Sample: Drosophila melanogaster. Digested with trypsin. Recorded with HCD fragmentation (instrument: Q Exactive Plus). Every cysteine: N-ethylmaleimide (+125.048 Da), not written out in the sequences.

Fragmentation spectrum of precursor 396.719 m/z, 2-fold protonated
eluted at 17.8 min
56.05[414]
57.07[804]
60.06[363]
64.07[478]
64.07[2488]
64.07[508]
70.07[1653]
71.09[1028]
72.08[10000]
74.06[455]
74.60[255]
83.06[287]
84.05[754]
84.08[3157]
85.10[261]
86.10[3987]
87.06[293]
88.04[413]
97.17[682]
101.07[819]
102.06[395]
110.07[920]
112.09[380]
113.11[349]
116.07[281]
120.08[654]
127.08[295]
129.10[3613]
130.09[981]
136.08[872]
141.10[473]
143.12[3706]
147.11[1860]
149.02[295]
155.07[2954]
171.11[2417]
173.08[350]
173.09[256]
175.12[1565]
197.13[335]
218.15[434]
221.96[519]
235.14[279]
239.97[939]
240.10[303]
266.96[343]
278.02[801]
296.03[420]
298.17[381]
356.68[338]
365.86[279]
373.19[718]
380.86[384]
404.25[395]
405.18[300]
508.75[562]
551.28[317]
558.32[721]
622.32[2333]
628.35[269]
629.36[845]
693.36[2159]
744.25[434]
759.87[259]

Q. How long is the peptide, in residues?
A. It has 8 residues.

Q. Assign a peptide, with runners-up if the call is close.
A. VAAM(ox)SVAK
Assignment confidence: very strong

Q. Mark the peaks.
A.
72.08	immonium V
84.08	immonium K-NH3
129.10	y1-H2O
130.09	y1-NH3
143.12	a2
147.11	y1
171.11	b2
218.15	y2
404.25	y4
405.18	internal AM(ox)SV
551.28	y5
558.32	y6-CH4SO
622.32	y6
629.36	y7-CH4SO
693.36	y7